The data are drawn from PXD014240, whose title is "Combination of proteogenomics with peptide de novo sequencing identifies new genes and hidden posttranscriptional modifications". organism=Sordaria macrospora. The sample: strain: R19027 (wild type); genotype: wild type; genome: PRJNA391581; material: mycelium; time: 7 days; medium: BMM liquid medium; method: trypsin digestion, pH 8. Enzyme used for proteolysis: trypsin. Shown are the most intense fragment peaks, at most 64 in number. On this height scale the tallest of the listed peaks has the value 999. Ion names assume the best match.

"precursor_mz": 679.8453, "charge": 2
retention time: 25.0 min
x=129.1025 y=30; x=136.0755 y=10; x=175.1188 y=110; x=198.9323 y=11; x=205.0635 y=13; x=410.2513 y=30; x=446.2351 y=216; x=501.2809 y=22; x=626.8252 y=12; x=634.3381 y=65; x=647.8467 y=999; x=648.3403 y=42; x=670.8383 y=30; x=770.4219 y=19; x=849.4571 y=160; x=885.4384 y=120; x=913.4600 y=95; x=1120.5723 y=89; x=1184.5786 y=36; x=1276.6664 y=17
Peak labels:
647.8467: precursor-CH4SO 2+
446.2351: y4
849.4571: b9-CH4SO
885.4384: y9
175.1188: y1
913.4600: b9
1120.5723: b12-CH4SO
1184.5786: b12
410.2513: b4-CH4SO
670.8383: precursor-H2O 2+
205.0635: b2
Potential peptides:
#1 GM[Oxidation]LRPGLGDVGDR | 0.90
Monoisotopic mass: 1357.6772 Da
Explained intensity: 89%
Cleavages seen: 4 of 12
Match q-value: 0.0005
Precursor neutral mass: 1357.676 Da
Stretches of unproven order: G1-M2, L3-R4, P5-D9, V10-D12